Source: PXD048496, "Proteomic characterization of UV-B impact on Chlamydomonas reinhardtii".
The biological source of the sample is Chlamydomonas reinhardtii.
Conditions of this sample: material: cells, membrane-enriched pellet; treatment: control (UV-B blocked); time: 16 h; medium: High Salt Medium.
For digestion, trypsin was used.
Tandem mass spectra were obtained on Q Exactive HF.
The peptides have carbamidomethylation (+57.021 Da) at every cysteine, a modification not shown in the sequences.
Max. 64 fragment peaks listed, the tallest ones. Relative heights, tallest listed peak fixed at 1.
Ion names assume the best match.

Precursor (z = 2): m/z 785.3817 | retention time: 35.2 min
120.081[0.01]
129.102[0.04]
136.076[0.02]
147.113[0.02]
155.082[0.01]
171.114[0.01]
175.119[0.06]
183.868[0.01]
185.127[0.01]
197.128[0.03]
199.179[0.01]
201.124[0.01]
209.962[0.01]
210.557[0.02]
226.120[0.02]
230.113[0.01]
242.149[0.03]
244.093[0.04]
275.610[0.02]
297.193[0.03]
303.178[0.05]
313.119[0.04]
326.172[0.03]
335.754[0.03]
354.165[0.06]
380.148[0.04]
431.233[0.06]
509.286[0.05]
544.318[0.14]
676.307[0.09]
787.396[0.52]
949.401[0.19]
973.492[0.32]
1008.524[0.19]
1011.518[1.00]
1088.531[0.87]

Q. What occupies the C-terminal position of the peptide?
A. Arginine, R.

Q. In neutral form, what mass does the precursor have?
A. It comes to 1568.749 Da, via (m/z − 1.00728) × 2.

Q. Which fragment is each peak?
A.
m/z 175.119: y1
m/z 242.149: internal-IQ
m/z 244.093: internal-QD
m/z 303.178: y2
m/z 326.172: a3
m/z 354.165: b3
m/z 431.233: y3
m/z 544.318: y4
m/z 787.396: y6
m/z 973.492: y8
m/z 1088.531: y9

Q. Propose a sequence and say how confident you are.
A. [-17.0265]-QEIQDSVNELQQR [0.99]

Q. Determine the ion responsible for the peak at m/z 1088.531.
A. The peak at m/z 1088.531 is assigned to y9, which represents the last 9 residues (DSVNELQQR), charge 1+.